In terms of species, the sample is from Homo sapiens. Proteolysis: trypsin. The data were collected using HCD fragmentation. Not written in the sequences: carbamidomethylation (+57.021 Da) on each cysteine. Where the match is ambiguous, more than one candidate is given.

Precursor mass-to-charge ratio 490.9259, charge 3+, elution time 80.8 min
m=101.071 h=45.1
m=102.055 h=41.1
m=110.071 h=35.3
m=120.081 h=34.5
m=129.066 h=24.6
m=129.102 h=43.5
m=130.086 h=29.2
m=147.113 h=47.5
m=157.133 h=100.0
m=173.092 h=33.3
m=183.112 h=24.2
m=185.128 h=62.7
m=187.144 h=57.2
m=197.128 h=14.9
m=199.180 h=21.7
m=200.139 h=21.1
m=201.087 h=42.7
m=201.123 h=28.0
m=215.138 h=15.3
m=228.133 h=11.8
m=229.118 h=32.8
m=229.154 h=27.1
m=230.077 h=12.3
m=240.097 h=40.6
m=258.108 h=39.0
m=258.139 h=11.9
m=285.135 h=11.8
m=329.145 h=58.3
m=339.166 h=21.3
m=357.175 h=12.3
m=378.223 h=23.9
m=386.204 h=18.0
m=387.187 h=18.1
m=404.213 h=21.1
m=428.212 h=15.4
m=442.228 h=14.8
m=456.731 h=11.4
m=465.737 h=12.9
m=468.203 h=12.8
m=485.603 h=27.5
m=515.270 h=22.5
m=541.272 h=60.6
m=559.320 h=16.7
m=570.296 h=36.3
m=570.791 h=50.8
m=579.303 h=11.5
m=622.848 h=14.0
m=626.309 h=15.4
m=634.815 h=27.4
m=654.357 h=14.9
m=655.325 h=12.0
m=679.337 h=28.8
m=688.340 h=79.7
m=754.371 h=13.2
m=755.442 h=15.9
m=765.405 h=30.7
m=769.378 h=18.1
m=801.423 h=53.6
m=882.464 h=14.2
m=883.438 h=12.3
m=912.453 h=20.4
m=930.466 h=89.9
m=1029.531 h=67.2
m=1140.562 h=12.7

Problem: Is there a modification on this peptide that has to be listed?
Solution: No modification to report.

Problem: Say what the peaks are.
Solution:
a2: 157.133
y7: 930.466
y5: 688.340
y8: 1029.531
b2: 185.128
y4: 541.272
internal-AEQ: 329.145
y6: 801.423
y9-NH3 2+: 570.791
y1: 147.113
imm(Q): 101.071
y1-H2O: 129.102
internal-AE: 201.087
imm(E): 102.055
internal-EQ-H2O: 240.097
internal-EQ: 258.108
y9-H2O 2+: 570.296
imm(H): 110.071
imm(F): 120.081
internal-AE-CO: 173.092
internal-VE: 229.118
y1-NH3: 130.086
y11 2+: 679.337
internal-VE-CO: 201.123
y10-H2O 2+: 634.815
y8 2+: 515.270
internal-EQV-H2O: 339.166
y3: 404.213
internal-QV-CO: 200.139
y7-H2O: 912.453
y3-NH3: 387.187
y3-H2O: 386.204
internal-AEQV: 428.212
b4: 442.228
y7 2+: 465.737
y9-NH3: 1140.562
internal-EQV: 357.175
internal-FH: 285.135
internal-QV: 228.133
y9 2+: 579.303
y7-H2O 2+: 456.731

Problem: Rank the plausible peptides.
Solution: IAEQVEIFHQEK
Reliability: 99%

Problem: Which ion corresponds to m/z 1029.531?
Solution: m/z 1029.531 = y8; the last 8 residues (VEIFHQEK), charge 1+.

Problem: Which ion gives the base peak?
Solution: m/z 157.133 is labelled a2, which refers to the first 2 residues (IA), charge 1+, minus CO.